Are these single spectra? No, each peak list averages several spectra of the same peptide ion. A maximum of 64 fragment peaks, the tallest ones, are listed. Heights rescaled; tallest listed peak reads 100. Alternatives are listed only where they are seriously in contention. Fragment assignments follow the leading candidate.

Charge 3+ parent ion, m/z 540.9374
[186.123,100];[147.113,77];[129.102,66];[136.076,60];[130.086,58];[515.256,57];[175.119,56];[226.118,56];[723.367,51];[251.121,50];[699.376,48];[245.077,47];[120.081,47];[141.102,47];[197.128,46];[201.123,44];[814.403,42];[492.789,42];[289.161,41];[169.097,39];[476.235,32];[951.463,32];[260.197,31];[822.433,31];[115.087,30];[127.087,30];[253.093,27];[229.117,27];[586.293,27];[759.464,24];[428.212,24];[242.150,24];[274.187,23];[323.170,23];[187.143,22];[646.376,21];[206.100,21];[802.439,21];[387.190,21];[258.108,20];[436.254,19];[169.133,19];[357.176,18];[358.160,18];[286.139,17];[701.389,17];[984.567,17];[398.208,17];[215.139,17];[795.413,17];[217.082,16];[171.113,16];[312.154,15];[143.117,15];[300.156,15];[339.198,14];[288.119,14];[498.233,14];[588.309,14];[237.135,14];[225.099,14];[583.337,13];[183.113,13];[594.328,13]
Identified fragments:
175.119,y1
289.161,y2
515.256,y4
586.293,y5
699.376,y6
814.403,y7
951.463,y8
476.235,y8(2+)
498.233,y4-17
186.123,a2
300.156,internal-DLA
358.160,internal-DEI
Suggested sequence: NVDEIVHDLAPENR
Confidence: 99%
Modified residues: none; Theoretical neutral mass: 1619.7903 Da; Backbone bonds with an ion: 7 of 13

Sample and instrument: The biological material was derived from Escherichia coli. The fragmentation method was HCD.